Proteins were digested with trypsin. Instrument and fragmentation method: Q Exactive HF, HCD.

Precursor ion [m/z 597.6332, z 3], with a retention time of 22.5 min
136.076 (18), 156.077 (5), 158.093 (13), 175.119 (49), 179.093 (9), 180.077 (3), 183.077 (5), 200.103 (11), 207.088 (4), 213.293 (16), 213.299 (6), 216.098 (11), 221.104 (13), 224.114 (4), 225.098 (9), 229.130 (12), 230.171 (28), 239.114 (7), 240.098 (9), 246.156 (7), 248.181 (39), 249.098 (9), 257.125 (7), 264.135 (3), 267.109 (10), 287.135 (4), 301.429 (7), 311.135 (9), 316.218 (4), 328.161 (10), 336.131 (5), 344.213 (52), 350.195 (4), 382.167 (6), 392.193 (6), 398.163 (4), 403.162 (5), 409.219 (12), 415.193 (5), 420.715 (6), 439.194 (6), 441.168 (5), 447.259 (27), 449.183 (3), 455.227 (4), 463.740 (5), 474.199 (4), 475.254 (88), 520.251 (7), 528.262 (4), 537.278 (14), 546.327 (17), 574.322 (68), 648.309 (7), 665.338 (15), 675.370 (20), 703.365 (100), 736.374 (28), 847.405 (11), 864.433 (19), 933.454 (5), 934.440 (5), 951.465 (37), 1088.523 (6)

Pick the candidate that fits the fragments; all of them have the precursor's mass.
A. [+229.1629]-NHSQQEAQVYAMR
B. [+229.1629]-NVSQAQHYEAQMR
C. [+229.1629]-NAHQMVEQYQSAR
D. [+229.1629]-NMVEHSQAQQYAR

Best fit: D
Matched fragment ions of the b and y series: 2 for A, 2 for B, 3 for C and 15 for D.

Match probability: 99%
Ions assigned:
703.365 → b(4)
475.254 → b(2)
574.322 → b(3)
344.213 → b(1)
175.119 → y(1)
951.465 → y(8)
230.171 → intact tag
736.374 → y(6)
447.259 → a(2)
675.370 → a(4)
864.433 → y(7)
136.076 → imm(Y)
546.327 → a(3)
665.338 → y(5)
537.278 → y(4)
158.093 → y(1)-NH3
409.219 → y(3)
229.130 → y(2)-NH3
200.103 → internal QA
847.405 → y(7)-NH3
216.098 → internal SQ
328.161 → internal QAQ
267.109 → internal EH
225.098 → internal HS
249.098 → internal EH-H2O
239.114 → internal EH-CO
246.156 → y(2)
257.125 → internal QQ
520.251 → y(4)-NH3
648.309 → y(5)-NH3
1088.523 → y(9)
420.715 → b(5)²⁺
392.193 → y(3)-NH3
415.193 → internal SQAQ
934.440 → y(8)-NH3
933.454 → y(8)-H2O
207.088 → internal HS-H2O
528.262 → b(7)²⁺
455.227 → b(6)-H2O²⁺
287.135 → internal SQA
316.218 → a(1)